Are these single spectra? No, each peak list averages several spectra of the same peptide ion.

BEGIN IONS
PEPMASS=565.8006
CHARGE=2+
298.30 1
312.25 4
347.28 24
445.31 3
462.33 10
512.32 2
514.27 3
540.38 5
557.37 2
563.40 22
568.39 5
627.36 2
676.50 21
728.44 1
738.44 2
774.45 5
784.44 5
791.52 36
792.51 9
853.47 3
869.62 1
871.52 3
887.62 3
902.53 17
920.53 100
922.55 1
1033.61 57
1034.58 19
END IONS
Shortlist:
#1 PLEDITDSLK	confident
PTMs: none | Theoretical neutral mass: 1129.5867 Da | Explained intensity: 95% | Backbone bonds with an ion: 8 of 9 | Residues whose order the peaks leave open: L9-K10
Assignments: y3+ (347.28); y4+ (462.33); y5+ (563.40); y6+ (676.50); y7+ (791.52); y8+ (920.53); y9+ (1033.61); b5+ (568.39); b7+ (784.44); b8+ (871.52); y4-NH3+ (445.31); y7-NH3+ (774.45); y8-H2O+ (902.53); b8-H2O+ (853.47); a3+ (312.25); a5+ (540.38); y7+ 13C (792.51); y9+ 13C (1034.58)

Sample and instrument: The sample is from Zea mays. Which fragmentation method? HCD. Expect fragment mass errors of up to 0.5 m/z.